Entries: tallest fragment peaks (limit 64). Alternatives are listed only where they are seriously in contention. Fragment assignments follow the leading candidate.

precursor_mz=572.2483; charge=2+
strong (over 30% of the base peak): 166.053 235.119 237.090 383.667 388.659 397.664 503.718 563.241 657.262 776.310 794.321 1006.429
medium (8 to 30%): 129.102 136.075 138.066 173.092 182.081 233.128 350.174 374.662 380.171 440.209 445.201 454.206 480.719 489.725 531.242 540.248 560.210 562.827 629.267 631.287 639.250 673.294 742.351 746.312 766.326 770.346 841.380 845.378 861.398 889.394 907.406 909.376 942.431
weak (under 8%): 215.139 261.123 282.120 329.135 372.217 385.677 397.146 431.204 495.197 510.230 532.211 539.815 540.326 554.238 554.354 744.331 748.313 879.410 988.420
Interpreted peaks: 136.075 -> imm(Y), 166.053 -> y1, 173.092 -> y2-64, 233.128 -> int PY-28, 235.119 -> b2, 237.090 -> y2, 261.123 -> int PY, 282.120 -> int SGH, 329.135 -> b6^2, 350.174 -> y3, 380.171 -> b3-18, 388.659 -> b7-18^2, 397.146 -> int DSGH, 397.664 -> b7^2, 445.201 -> b8-18^2, 454.206 -> b8^2, 480.719 -> b9-18^2, 489.725 -> b9^2, 495.197 -> b4-18, 503.718 -> y9^2, 540.248 -> precursor-64^2, 563.241 -> precursor-18^2, 629.267 -> a6, 631.287 -> y6, 639.250 -> b6-18, 657.262 -> b6, 746.312 -> y7, 766.326 -> a7, 776.310 -> b7-18, 794.321 -> b7, 845.378 -> y8-64, 879.410 -> a8, 889.394 -> b8-18, 907.406 -> b8, 909.376 -> y8, 942.431 -> y9-64, 988.420 -> y9-18, 1006.429 -> y9
Possible peptides: {"HPYDSGHIAM[+15.9949]": 0.99}
Molecular formula: C49H70N14O16S
Calculated mass: 1142.4815 Da
Share of listed intensity explained: 77%
Taxon: Homo sapiens
Measured neutral mass: 1142.482 Da

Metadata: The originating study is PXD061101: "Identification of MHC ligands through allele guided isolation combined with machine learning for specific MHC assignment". Sample source (organism): Homo sapiens. Experimental condition: strain: LP-1; material: cell line MHC class I immunopeptides; extract: 20% acetonitrile C18 elution. These peptides were analyzed without prior protease digestion. Fragmentation was carried out by HCD, with Q Exactive as the instrument.